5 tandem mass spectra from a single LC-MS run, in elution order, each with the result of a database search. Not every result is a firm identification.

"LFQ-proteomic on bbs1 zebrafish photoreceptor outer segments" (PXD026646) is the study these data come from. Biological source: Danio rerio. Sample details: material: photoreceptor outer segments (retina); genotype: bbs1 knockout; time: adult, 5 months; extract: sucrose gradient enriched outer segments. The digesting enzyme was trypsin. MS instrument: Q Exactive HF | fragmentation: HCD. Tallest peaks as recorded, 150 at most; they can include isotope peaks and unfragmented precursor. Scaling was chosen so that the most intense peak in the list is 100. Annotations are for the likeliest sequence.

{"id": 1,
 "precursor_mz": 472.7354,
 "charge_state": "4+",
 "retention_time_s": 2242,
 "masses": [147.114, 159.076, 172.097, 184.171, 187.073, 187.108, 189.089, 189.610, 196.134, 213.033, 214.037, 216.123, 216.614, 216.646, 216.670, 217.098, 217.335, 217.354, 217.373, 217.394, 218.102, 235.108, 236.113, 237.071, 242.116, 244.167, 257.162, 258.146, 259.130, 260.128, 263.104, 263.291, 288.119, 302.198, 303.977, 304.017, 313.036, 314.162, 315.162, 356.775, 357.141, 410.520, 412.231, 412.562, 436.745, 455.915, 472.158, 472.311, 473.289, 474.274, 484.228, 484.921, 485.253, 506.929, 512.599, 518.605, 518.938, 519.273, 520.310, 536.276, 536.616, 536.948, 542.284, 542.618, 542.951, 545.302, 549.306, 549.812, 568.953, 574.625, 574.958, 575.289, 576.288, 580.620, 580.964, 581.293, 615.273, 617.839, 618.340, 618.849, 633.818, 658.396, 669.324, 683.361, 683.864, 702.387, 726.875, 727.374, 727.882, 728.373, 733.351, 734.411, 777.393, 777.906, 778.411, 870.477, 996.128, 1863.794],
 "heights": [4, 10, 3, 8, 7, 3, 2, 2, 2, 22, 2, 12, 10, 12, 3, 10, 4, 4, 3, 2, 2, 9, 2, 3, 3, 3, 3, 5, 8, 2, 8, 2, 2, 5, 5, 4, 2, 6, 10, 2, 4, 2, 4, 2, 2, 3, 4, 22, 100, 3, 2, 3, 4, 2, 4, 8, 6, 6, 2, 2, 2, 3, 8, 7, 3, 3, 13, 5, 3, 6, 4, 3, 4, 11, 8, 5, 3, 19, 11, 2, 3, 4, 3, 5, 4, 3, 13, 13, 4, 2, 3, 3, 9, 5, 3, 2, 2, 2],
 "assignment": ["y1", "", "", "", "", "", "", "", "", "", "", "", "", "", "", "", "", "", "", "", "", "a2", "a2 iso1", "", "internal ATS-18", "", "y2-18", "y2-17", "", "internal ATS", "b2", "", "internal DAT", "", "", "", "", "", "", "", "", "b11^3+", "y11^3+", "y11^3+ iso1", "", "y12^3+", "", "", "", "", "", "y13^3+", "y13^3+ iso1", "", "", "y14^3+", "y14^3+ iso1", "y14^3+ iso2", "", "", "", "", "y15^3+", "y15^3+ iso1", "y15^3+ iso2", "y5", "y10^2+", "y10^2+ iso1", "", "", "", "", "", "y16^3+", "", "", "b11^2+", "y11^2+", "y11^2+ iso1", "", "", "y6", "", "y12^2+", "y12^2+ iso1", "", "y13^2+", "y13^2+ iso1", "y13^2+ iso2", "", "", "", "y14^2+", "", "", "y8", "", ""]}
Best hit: FDATSMHARPDIAAQQK isolated at M+1
Probability correct: 0.99
Matched intensity: 35%; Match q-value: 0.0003; Neutral mass: 1886.912 Da (M+1 peak); Order not shown by the fragments: A8-R9, P10-D11, A13-Q16

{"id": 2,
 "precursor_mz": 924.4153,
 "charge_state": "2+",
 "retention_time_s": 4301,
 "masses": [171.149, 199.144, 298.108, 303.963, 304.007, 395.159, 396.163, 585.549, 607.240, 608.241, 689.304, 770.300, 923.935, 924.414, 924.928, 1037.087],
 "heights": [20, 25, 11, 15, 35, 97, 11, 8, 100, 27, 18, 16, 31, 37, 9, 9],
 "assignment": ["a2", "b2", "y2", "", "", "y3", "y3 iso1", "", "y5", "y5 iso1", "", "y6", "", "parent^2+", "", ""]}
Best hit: VVITEFGTC(cam)AYPDPC(triox)K
Probability correct: 0.40
Neutral mass: 1846.816 Da

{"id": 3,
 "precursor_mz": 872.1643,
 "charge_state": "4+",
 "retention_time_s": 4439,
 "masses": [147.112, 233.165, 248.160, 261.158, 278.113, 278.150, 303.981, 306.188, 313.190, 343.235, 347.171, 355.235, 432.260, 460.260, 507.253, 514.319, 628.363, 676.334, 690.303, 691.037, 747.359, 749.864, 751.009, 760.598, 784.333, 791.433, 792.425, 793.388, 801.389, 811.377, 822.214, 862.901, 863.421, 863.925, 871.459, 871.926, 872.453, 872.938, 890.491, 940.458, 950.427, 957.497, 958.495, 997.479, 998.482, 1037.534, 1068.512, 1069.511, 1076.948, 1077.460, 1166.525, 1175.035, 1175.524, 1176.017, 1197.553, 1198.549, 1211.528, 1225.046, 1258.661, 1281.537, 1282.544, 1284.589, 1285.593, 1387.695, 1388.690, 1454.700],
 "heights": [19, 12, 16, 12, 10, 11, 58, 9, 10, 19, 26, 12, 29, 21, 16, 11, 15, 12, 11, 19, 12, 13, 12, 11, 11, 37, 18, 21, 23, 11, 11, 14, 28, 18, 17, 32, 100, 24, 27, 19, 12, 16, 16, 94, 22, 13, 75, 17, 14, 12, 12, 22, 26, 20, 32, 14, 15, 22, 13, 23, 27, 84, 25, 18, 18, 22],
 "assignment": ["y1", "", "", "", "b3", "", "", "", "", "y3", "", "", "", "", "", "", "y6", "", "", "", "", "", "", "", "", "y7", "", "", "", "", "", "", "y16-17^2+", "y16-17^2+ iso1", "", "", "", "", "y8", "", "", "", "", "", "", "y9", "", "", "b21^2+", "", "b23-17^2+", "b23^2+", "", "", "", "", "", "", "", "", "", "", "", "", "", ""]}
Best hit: YGGAQYGHGPPPPDYNAHADSPVVM(ox)VYGLDPVK isolated at M+1
Probability correct: 0.90
Matched intensity: 16%; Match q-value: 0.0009; Neutral mass: 3484.628 Da (M+1 peak); Order not shown by the fragments: Y1-G3, A4-S21, P22-V23, G28-D30, P31-V32

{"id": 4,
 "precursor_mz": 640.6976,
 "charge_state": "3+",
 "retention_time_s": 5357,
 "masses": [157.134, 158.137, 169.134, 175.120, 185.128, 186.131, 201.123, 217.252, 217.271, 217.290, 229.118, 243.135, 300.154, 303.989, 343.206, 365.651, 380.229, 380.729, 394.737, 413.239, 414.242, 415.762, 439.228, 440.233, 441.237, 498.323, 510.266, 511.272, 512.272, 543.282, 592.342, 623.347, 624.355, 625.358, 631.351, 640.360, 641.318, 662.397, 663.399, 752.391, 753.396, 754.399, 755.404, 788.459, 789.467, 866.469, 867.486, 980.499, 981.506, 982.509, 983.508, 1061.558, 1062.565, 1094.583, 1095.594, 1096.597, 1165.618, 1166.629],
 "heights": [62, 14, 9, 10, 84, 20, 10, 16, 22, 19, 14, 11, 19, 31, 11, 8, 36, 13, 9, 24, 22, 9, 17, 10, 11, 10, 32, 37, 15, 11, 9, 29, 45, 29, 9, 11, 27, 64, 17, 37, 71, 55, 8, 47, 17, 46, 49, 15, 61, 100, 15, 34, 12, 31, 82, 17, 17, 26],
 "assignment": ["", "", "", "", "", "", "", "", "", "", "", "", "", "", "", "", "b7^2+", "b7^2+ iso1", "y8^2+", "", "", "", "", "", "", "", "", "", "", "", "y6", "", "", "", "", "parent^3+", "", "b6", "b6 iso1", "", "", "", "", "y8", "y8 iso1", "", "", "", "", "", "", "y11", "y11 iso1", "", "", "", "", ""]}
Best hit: LIHLANPVGTDPVAGFGLK isolated at M+1
Probability correct: 0.75
Neutral mass: 1919.071 Da (M+1 peak)

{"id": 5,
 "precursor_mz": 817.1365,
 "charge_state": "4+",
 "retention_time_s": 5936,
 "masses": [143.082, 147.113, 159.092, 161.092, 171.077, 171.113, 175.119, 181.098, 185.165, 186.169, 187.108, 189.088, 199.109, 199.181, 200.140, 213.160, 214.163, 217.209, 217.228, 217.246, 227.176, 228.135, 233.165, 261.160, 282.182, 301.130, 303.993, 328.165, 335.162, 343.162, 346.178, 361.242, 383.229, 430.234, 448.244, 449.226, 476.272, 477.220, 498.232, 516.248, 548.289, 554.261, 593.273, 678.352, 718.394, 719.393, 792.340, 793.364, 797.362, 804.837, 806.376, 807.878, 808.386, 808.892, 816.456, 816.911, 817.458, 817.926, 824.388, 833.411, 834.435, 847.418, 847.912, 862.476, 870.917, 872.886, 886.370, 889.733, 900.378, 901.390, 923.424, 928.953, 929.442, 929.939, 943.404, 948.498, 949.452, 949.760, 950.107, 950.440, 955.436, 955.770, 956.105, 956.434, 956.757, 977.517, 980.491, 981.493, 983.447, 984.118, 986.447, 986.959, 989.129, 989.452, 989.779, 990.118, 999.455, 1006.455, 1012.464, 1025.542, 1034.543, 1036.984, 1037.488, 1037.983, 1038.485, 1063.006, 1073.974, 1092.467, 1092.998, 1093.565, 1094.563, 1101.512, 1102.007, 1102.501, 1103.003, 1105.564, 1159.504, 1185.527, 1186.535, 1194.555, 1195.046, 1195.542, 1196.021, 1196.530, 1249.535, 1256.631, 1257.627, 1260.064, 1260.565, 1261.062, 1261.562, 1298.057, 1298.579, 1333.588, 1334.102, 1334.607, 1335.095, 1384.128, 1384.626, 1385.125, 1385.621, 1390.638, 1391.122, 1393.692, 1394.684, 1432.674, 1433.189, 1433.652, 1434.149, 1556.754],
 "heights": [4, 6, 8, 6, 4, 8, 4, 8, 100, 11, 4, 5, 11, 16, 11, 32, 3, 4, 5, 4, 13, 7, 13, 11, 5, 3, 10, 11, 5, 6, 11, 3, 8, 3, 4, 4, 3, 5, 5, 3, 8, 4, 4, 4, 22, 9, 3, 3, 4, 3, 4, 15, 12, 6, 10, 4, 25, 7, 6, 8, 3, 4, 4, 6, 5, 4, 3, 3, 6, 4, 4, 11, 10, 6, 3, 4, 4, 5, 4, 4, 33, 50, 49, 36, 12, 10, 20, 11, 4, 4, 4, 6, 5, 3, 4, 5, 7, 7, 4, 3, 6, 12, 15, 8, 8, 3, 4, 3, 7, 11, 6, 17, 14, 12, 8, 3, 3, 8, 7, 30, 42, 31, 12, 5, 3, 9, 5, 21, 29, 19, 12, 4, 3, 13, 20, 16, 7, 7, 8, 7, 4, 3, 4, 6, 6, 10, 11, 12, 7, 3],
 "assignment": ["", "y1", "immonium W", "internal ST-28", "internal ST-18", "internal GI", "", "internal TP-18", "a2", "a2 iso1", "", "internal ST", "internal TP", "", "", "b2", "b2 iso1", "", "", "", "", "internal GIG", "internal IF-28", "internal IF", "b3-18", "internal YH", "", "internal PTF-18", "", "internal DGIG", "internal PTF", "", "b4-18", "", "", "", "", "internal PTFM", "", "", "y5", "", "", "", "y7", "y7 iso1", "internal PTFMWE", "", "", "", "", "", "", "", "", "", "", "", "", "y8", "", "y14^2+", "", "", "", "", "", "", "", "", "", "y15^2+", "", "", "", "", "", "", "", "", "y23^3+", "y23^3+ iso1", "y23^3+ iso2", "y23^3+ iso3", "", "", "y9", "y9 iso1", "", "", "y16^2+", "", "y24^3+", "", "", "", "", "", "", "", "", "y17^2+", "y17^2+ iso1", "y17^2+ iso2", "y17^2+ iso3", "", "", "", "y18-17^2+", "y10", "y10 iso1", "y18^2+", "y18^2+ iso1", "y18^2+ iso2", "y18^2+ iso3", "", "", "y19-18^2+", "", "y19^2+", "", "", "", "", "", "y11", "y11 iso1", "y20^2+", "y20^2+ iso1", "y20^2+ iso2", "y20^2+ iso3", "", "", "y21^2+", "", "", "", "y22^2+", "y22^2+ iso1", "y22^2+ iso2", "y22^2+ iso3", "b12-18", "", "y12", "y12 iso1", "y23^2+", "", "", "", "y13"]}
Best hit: VISTPTFMWETDYHYHYIFDGIGNMVK isolated at M+1
Probability correct: 0.99
Matched intensity: 60%; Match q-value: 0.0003; Neutral mass: 3264.517 Da (M+1 peak); Order not shown by the fragments: V1-I2, G21-I22, G23-V26